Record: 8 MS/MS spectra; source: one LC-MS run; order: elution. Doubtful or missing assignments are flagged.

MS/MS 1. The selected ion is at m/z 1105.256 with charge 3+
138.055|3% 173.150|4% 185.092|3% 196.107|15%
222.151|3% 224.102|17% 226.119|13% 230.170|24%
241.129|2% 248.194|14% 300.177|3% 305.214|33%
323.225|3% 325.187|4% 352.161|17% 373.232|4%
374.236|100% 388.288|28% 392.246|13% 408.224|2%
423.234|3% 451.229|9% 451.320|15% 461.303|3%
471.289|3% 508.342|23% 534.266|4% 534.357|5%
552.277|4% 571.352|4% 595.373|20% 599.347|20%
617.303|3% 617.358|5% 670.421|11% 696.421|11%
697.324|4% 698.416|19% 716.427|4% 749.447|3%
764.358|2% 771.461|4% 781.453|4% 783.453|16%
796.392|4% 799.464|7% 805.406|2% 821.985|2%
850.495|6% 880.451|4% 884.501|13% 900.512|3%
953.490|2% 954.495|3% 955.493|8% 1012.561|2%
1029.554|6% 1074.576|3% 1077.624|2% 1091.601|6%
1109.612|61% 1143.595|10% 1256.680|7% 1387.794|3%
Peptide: (tmtpro)-S(ph)PQVTTENITTNTK(tmtpro)PQTSTSGK(tmtpro) selected as M+1 [almost certain]
Bond coverage: 12 of 21
Measured neutral mass: 3312.746 Da (M+1 peak)
Assigned peaks:
138.055|3%[?] 173.150|4%[?] 185.092|3%[?] 196.107|15%[?]
222.151|3%[?] 224.102|17%[?] 226.119|13%[?] 230.170|24%[?]
241.129|2%[?] 248.194|14%[?] 300.177|3%[?] 305.214|33%[intact tag]
323.225|3%[?] 325.187|4%[int(PQV)] 352.161|17%[?] 373.232|4%[?]
374.236|100%[?] 388.288|28%[?] 392.246|13%[?] 408.224|2%[?]
423.234|3%[?] 451.229|9%[?] 451.320|15%[y1] 461.303|3%[?]
471.289|3%[b2-98] 508.342|23%[y2] 534.266|4%[?] 534.357|5%[?]
552.277|4%[?] 571.352|4%[?] 595.373|20%[y3] 599.347|20%[b3-98]
617.303|3%[?] 617.358|5%[?] 670.421|11%[?] 696.421|11%[y4]
697.324|4%[b3] 698.416|19%[b4-98] 716.427|4%[?] 749.447|3%[int(TNTK(tmtpro))]
764.358|2%[?] 771.461|4%[y9(2+)] 781.453|4%[?] 783.453|16%[y5]
796.392|4%[b4] 799.464|7%[b5-98] 805.406|2%[?] 821.985|2%[y10(2+)]
850.495|6%[?] 880.451|4%[?] 884.501|13%[y6] 900.512|3%[b6-98]
953.490|2%[?] 954.495|3%[?] 955.493|8%[?] 1012.561|2%[y7]
1029.554|6%[b7-98] 1074.576|3%[?] 1077.624|2%[?] 1091.601|6%[y8-18]
1109.612|61%[y8] 1143.595|10%[b8-98] 1256.680|7%[b9-98] 1387.794|3%[?]

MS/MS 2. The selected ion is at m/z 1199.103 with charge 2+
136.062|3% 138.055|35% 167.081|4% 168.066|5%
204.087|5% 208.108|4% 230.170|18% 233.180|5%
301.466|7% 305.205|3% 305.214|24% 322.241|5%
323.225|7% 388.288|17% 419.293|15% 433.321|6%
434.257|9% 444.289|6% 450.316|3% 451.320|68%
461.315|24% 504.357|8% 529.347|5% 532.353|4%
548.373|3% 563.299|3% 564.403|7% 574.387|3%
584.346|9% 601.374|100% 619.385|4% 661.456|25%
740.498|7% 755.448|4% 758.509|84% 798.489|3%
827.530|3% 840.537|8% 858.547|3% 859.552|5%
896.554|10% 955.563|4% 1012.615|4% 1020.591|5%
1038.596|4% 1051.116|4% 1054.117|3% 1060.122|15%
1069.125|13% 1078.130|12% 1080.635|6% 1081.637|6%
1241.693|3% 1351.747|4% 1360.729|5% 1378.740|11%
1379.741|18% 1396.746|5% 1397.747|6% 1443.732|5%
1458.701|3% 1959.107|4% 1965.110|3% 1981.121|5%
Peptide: (tmtpro)-RASPGLS(ph)M(ox)PSSS(ph)PPIK(tmtpro) selected as M+1 [less likely]; alternatively (tmtpro)-RAS(ph)PGLSM(ox)PSSS(ph)PPIK(tmtpro) selected as M+1 [less likely]; alternatively (tmtpro)-RASPGLSM(ox)PSS(ph)S(ph)PPIK(tmtpro) selected as M+1 [less likely]; alternatively (tmtpro)-RASPGLSM(ox)PS(ph)SS(ph)PPIK(tmtpro) selected as M+1 [less likely]
Localization is not certain.
Measured neutral mass: 2396.191 Da (M+1 peak)
Assigned peaks, taking the likeliest candidate:
136.062|3%[?] 138.055|35%[?] 167.081|4%[?] 168.066|5%[?]
204.087|5%[?] 208.108|4%[?] 230.170|18%[?] 233.180|5%[?]
301.466|7%[?] 305.205|3%[?] 305.214|24%[intact tag] 322.241|5%[?]
323.225|7%[?] 388.288|17%[?] 419.293|15%[?] 433.321|6%[a1]
434.257|9%[?] 444.289|6%[?] 450.316|3%[?] 451.320|68%[y1]
461.315|24%[b1] 504.357|8%[a2] 529.347|5%[?] 532.353|4%[b2]
548.373|3%[?] 563.299|3%[?] 564.403|7%[y2] 574.387|3%[?]
584.346|9%[?] 601.374|100%[b3-18] 619.385|4%[b3] 661.456|25%[y3]
740.498|7%[y4-18] 755.448|4%[b5-18] 758.509|84%[y4] 798.489|3%[?]
827.530|3%[y5-98] 840.537|8%[?] 858.547|3%[?] 859.552|5%[?]
896.554|10%[?] 955.563|4%[b7-98] 1012.615|4%[?] 1020.591|5%[?]
1038.596|4%[?] 1051.116|4%[?] 1054.117|3%[?] 1060.122|15%[?]
1069.125|13%[?] 1078.130|12%[?] 1080.635|6%[?] 1081.637|6%[?]
1241.693|3%[?] 1351.747|4%[?] 1360.729|5%[?] 1378.740|11%[?]
1379.741|18%[?] 1396.746|5%[?] 1397.747|6%[?] 1443.732|5%[?]
1458.701|3%[?] 1959.107|4%[?] 1965.110|3%[?] 1981.121|5%[?]

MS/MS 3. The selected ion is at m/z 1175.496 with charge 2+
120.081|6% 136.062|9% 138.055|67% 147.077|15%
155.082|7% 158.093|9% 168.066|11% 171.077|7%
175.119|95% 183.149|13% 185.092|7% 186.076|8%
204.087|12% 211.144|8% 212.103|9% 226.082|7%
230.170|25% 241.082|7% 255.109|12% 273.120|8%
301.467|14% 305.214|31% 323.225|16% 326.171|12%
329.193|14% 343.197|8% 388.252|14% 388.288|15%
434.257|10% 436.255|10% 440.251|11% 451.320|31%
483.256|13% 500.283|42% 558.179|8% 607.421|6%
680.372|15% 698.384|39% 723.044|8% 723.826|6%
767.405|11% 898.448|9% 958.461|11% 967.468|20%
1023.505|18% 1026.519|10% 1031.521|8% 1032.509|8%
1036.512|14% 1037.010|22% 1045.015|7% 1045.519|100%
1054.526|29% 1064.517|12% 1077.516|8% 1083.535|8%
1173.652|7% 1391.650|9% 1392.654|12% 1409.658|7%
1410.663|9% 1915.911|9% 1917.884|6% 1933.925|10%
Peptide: (tmtpro)-MS(ph)C(cam)FSRPSM(ox)S(ph)PTPLDR selected as M+1 [about even]; alternatively (tmtpro)-MSC(cam)FS(ph)RPSM(ox)S(ph)PTPLDR selected as M+1 [less likely]; alternatively (tmtpro)-MSC(cam)FSRPS(ph)M(ox)S(ph)PTPLDR selected as M+1 [less likely]
Localization is not certain.
Measured neutral mass: 2348.977 Da (M+1 peak)
Assigned peaks, taking the likeliest candidate:
120.081|6%[F immonium] 136.062|9%[?] 138.055|67%[?] 147.077|15%[?]
155.082|7%[?] 158.093|9%[y1-17] 168.066|11%[?] 171.077|7%[?]
175.119|95%[y1] 183.149|13%[?] 185.092|7%[?] 186.076|8%[?]
204.087|12%[?] 211.144|8%[?] 212.103|9%[?] 226.082|7%[?]
230.170|25%[?] 241.082|7%[?] 255.109|12%[?] 273.120|8%[y2-17]
301.467|14%[?] 305.214|31%[intact tag] 323.225|16%[?] 326.171|12%[int(PLD)]
329.193|14%[?] 343.197|8%[?] 388.252|14%[?] 388.288|15%[?]
434.257|10%[?] 436.255|10%[b1] 440.251|11%[?] 451.320|31%[?]
483.256|13%[y4-17] 500.283|42%[y4] 558.179|8%[?] 607.421|6%[?]
680.372|15%[y6-18] 698.384|39%[y6] 723.044|8%[?] 723.826|6%[?]
767.405|11%[y7-98] 898.448|9%[?] 958.461|11%[?] 967.468|20%[?]
1023.505|18%[?] 1026.519|10%[?] 1031.521|8%[?] 1032.509|8%[?]
1036.512|14%[?] 1037.010|22%[?] 1045.015|7%[?] 1045.519|100%[?]
1054.526|29%[?] 1064.517|12%[?] 1077.516|8%[?] 1083.535|8%[?]
1173.652|7%[?] 1391.650|9%[?] 1392.654|12%[?] 1409.658|7%[?]
1410.663|9%[?] 1915.911|9%[?] 1917.884|6%[?] 1933.925|10%[?]

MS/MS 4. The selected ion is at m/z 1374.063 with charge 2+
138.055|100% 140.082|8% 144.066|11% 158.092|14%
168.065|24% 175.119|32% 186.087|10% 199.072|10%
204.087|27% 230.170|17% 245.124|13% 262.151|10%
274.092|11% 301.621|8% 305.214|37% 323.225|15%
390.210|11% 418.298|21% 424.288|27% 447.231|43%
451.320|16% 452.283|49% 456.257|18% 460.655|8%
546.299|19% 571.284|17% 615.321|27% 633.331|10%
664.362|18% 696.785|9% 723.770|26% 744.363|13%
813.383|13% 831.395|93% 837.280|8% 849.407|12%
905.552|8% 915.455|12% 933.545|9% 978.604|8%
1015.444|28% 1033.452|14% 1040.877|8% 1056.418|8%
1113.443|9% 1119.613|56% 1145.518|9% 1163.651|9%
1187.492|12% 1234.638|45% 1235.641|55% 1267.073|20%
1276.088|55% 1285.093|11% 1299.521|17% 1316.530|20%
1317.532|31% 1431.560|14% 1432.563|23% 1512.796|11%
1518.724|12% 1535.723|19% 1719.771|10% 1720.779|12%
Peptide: (tmtpro)-FPDRLADDEGDS(ph)DS(ph)ESVGQSR selected as M+1 [about even]; alternatively (tmtpro)-FPDRLADDEGDS(ph)DSES(ph)VGQSR selected as M+1 [about even]
Localization is not certain.
Measured neutral mass: 2746.111 Da (M+1 peak)
Assigned peaks, taking the likeliest candidate:
138.055|100%[?] 140.082|8%[?] 144.066|11%[?] 158.092|14%[y1-17]
168.065|24%[?] 175.119|32%[y1] 186.087|10%[?] 199.072|10%[?]
204.087|27%[?] 230.170|17%[?] 245.124|13%[y2-17] 262.151|10%[y2]
274.092|11%[?] 301.621|8%[?] 305.214|37%[intact tag] 323.225|15%[?]
390.210|11%[y3] 418.298|21%[?] 424.288|27%[a1] 447.231|43%[y4]
451.320|16%[?] 452.283|49%[b1] 456.257|18%[int(DRLA)] 460.655|8%[?]
546.299|19%[y5] 571.284|17%[?] 615.321|27%[y6-18] 633.331|10%[y6]
664.362|18%[b3] 696.785|9%[?] 723.770|26%[?] 744.363|13%[y7-18]
813.383|13%[?] 831.395|93%[y8-98] 837.280|8%[?] 849.407|12%[?]
905.552|8%[a5] 915.455|12%[?] 933.545|9%[b5] 978.604|8%[?]
1015.444|28%[?] 1033.452|14%[?] 1040.877|8%[?] 1056.418|8%[?]
1113.443|9%[?] 1119.613|56%[b7] 1145.518|9%[?] 1163.651|9%[?]
1187.492|12%[?] 1234.638|45%[b8] 1235.641|55%[b8 13C] 1267.073|20%[?]
1276.088|55%[?] 1285.093|11%[?] 1299.521|17%[?] 1316.530|20%[?]
1317.532|31%[?] 1431.560|14%[?] 1432.563|23%[?] 1512.796|11%[?]
1518.724|12%[?] 1535.723|19%[b11] 1719.771|10%[b13-98] 1720.779|12%[b13-98 13C]

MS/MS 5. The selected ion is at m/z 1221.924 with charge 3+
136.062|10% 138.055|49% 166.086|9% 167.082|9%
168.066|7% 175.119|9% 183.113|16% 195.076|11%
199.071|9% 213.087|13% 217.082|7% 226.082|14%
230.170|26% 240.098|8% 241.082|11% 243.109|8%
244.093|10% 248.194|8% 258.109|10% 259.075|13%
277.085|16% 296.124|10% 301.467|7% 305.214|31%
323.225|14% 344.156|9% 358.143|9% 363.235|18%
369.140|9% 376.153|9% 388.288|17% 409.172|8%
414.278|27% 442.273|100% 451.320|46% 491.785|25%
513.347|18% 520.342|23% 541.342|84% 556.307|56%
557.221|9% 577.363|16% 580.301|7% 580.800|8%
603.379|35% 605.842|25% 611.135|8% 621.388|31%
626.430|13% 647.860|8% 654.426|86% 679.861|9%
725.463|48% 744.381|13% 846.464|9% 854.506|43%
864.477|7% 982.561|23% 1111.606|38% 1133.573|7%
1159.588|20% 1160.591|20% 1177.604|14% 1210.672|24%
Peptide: (tmtpro)-HVIAEQEVM(ox)ETNQVESIEPSENETS(ph)K(tmtpro) selected as M+2 [highly likely]
Bond coverage: 9 of 25
Measured neutral mass: 3662.750 Da (M+2 peak)
Assigned peaks:
136.062|10%[?] 138.055|49%[?] 166.086|9%[?] 167.082|9%[?]
168.066|7%[?] 175.119|9%[?] 183.113|16%[?] 195.076|11%[?]
199.071|9%[int(ES-18)] 213.087|13%[?] 217.082|7%[int(ES)] 226.082|14%[int(EN-18)]
230.170|26%[?] 240.098|8%[int(EQ-18)] 241.082|11%[?] 243.109|8%[int(NQ)]
244.093|10%[int(EN)] 248.194|8%[?] 258.109|10%[int(EQ)] 259.075|13%[int(M(ox)E-18)]
277.085|16%[int(M(ox)E)] 296.124|10%[?] 301.467|7%[?] 305.214|31%[intact tag]
323.225|14%[?] 344.156|9%[int(TNQ)] 358.143|9%[int(EVM(ox)-18)] 363.235|18%[b4(2+)]
369.140|9%[?] 376.153|9%[int(EVM(ox))] 388.288|17%[?] 409.172|8%[?]
414.278|27%[a1] 442.273|100%[b1] 451.320|46%[y1] 491.785|25%[b6(2+)]
513.347|18%[a2] 520.342|23%[y2-98] 541.342|84%[b2] 556.307|56%[b7(2+)]
557.221|9%[int(PSENE)] 577.363|16%[?] 580.301|7%[?] 580.800|8%[?]
603.379|35%[?] 605.842|25%[b8(2+)] 611.135|8%[?] 621.388|31%[y3-98]
626.430|13%[a3] 647.860|8%[?] 654.426|86%[b3] 679.861|9%[?]
725.463|48%[b4] 744.381|13%[?] 846.464|9%[?] 854.506|43%[b5]
864.477|7%[y5-98] 982.561|23%[b6] 1111.606|38%[b7] 1133.573|7%[?]
1159.588|20%[?] 1160.591|20%[?] 1177.604|14%[y8-98] 1210.672|24%[b8]

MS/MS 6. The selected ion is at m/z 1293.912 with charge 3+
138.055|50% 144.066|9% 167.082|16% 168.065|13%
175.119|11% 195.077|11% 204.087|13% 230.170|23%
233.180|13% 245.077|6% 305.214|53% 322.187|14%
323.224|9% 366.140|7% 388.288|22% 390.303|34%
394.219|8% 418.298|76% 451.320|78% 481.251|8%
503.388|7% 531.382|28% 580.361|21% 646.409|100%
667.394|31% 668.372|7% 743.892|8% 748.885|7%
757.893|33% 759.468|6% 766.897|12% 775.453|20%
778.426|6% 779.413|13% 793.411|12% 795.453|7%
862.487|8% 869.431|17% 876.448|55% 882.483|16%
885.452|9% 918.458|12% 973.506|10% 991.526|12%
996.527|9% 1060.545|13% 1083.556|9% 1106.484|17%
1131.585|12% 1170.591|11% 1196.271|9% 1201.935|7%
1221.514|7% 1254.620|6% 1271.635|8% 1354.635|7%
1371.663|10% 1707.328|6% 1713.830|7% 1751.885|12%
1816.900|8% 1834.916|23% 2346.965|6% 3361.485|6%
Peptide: (tmtpro)-LLDESES(ph)AAS(ph)SRAPS(ph)PPPTASNSSNSQSEK(tmtpro) [about even]; alternatively (tmtpro)-LLDESES(ph)AASS(ph)RAPS(ph)PPPTASNSSNSQSEK(tmtpro) [about even]; alternatively (tmtpro)-LLDESESAAS(ph)S(ph)RAPS(ph)PPPTASNSSNSQSEK(tmtpro) [less likely]; alternatively (tmtpro)-LLDESES(ph)AAS(ph)S(ph)RAPSPPPTASNSSNSQSEK(tmtpro) [less likely]
Localization is not certain.
Measured neutral mass: 3878.714 Da
Assigned peaks, taking the likeliest candidate:
138.055|50%[?] 144.066|9%[?] 167.082|16%[?] 168.065|13%[?]
175.119|11%[?] 195.077|11%[?] 204.087|13%[?] 230.170|23%[?]
233.180|13%[?] 245.077|6%[int(DE)] 305.214|53%[intact tag] 322.187|14%[?]
323.224|9%[?] 366.140|7%[?] 388.288|22%[?] 390.303|34%[a1]
394.219|8%[?] 418.298|76%[b1] 451.320|78%[y1] 481.251|8%[?]
503.388|7%[a2] 531.382|28%[b2] 580.361|21%[y2] 646.409|100%[b3]
667.394|31%[y3] 668.372|7%[?] 743.892|8%[?] 748.885|7%[?]
757.893|33%[?] 759.468|6%[?] 766.897|12%[?] 775.453|20%[b4]
778.426|6%[y4-17] 779.413|13%[?] 793.411|12%[?] 795.453|7%[y4]
862.487|8%[b5] 869.431|17%[y14(2+)] 876.448|55%[?] 882.483|16%[y5]
885.452|9%[?] 918.458|12%[?] 973.506|10%[b6-18] 991.526|12%[b6]
996.527|9%[y6] 1060.545|13%[b7-98] 1083.556|9%[y7] 1106.484|17%[?]
1131.585|12%[b8-98] 1170.591|11%[y8] 1196.271|9%[?] 1201.935|7%[?]
1221.514|7%[?] 1254.620|6%[?] 1271.635|8%[?] 1354.635|7%[y10-17]
1371.663|10%[y10] 1707.328|6%[?] 1713.830|7%[?] 1751.885|12%[?]
1816.900|8%[y15-18] 1834.916|23%[y15] 2346.965|6%[?] 3361.485|6%[?]

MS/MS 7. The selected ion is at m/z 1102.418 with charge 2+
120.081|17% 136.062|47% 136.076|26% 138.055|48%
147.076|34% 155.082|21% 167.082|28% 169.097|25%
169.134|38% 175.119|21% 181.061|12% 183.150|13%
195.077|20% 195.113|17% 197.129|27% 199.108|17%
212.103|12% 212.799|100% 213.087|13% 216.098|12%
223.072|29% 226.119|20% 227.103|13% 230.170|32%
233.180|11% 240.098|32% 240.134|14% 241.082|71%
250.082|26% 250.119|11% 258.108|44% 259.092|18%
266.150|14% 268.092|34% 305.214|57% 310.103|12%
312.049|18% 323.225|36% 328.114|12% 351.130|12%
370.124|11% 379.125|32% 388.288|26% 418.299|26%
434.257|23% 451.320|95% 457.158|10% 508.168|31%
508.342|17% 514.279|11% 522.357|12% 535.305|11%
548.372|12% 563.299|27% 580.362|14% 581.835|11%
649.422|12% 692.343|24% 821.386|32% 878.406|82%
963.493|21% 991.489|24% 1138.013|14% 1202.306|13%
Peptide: (tmtpro)-EEEEGIS(ph)QESS(ph)EEEQ selected as M+1 [less likely]; alternatively (tmtpro)-EEEEGIS(ph)QES(ph)SEEEQ selected as M+1 [less likely]; alternatively (tmtpro)-EEEEGISQES(ph)S(ph)EEEQ selected as M+1 [less likely]
Localization is not certain.
Measured neutral mass: 2202.821 Da (M+1 peak)
Assigned peaks, taking the likeliest candidate:
120.081|17%[?] 136.062|47%[?] 136.076|26%[?] 138.055|48%[?]
147.076|34%[y1] 155.082|21%[?] 167.082|28%[?] 169.097|25%[?]
169.134|38%[?] 175.119|21%[?] 181.061|12%[?] 183.150|13%[?]
195.077|20%[?] 195.113|17%[?] 197.129|27%[?] 199.108|17%[?]
212.103|12%[?] 212.799|100%[?] 213.087|13%[?] 216.098|12%[?]
223.072|29%[?] 226.119|20%[?] 227.103|13%[?] 230.170|32%[?]
233.180|11%[?] 240.098|32%[?] 240.134|14%[?] 241.082|71%[?]
250.082|26%[?] 250.119|11%[?] 258.108|44%[y2-18] 259.092|18%[y2-17]
266.150|14%[?] 268.092|34%[?] 305.214|57%[intact tag] 310.103|12%[?]
312.049|18%[?] 323.225|36%[?] 328.114|12%[?] 351.130|12%[?]
370.124|11%[?] 379.125|32%[?] 388.288|26%[?] 418.299|26%[?]
434.257|23%[b1] 451.320|95%[?] 457.158|10%[?] 508.168|31%[?]
508.342|17%[?] 514.279|11%[?] 522.357|12%[?] 535.305|11%[a2]
548.372|12%[?] 563.299|27%[b2] 580.362|14%[?] 581.835|11%[?]
649.422|12%[?] 692.343|24%[b3] 821.386|32%[b4] 878.406|82%[b5]
963.493|21%[a6] 991.489|24%[b6] 1138.013|14%[?] 1202.306|13%[?]

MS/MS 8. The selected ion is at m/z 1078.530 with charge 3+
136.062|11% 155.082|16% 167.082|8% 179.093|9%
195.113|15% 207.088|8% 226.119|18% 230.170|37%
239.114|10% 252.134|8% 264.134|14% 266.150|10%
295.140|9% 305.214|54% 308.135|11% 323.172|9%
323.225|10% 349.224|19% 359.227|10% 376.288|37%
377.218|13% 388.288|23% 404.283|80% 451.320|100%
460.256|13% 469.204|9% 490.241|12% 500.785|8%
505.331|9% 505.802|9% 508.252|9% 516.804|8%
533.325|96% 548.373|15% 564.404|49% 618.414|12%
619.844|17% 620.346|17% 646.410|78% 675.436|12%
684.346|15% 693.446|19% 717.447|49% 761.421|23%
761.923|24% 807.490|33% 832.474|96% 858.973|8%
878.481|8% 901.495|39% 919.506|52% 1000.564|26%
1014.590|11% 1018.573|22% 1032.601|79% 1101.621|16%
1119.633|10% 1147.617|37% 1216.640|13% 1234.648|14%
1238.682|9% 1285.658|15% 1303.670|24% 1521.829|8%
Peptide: (tmtpro)-VELADSVESS(ph)PPSITHS(ph)PQNELK(tmtpro) selected as M+1 [about even]; alternatively (tmtpro)-VELADSVESSPPS(ph)ITHS(ph)PQNELK(tmtpro) selected as M+1 [less likely]; alternatively (tmtpro)-VELADSVESSPPSIT(ph)HS(ph)PQNELK(tmtpro) selected as M+1 [less likely]
Localization is not certain.
Measured neutral mass: 3232.568 Da (M+1 peak)
Assigned peaks, taking the likeliest candidate:
136.062|11%[?] 155.082|16%[?] 167.082|8%[?] 179.093|9%[?]
195.113|15%[int(PP)] 207.088|8%[?] 226.119|18%[int(PQ)] 230.170|37%[?]
239.114|10%[int(TH)] 252.134|8%[?] 264.134|14%[?] 266.150|10%[?]
295.140|9%[?] 305.214|54%[intact tag] 308.135|11%[?] 323.172|9%[?]
323.225|10%[?] 349.224|19%[?] 359.227|10%[?] 376.288|37%[a1]
377.218|13%[?] 388.288|23%[?] 404.283|80%[b1] 451.320|100%[y1]
460.256|13%[?] 469.204|9%[int(PQNE)] 490.241|12%[?] 500.785|8%[?]
505.331|9%[a2] 505.802|9%[?] 508.252|9%[?] 516.804|8%[y6(2+)]
533.325|96%[b2] 548.373|15%[?] 564.404|49%[y2] 618.414|12%[a3]
619.844|17%[y8-98(2+)] 620.346|17%[y8-98(2+) 13C] 646.410|78%[b3] 675.436|12%[y3-18]
684.346|15%[?] 693.446|19%[y3] 717.447|49%[b4] 761.421|23%[?]
761.923|24%[?] 807.490|33%[y4] 832.474|96%[b5] 858.973|8%[?]
878.481|8%[?] 901.495|39%[b6-18] 919.506|52%[b6] 1000.564|26%[b7-18]
1014.590|11%[y6-18] 1018.573|22%[b7] 1032.601|79%[y6] 1101.621|16%[y7-98]
1119.633|10%[?] 1147.617|37%[b8] 1216.640|13%[b9-18] 1234.648|14%[b9]
1238.682|9%[y8-98] 1285.658|15%[?] 1303.670|24%[b10-98] 1521.829|8%[?]

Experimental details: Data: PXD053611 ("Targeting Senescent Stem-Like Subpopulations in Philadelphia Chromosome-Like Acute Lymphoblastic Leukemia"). The sample under study is from Mus musculus. Cells were lysed, digested, desalted and labelled with TMT16, then pooled. The pool was separated by high-pH HPLC into 40 fractions concatenated to 20. Phosphopeptides were enriched with TiO2 and analysed on a Q Exactive HF. Conditions of this sample: run type: fraction series; material: leukemia cells from xenograft; health: CRLF2-rearranged Ph-like B-cell acute lymphoblastic leukemia; treatment: ruxolitinib in vivo; extract: TiO2 phosphopeptide enrichment; mixed channels: ruxolitinib 0, 3, 7, 28, 56 days in two xenograft models; fraction: 2. Protease used: trypsin. Fragmentation: HCD; instrument: Q Exactive HF.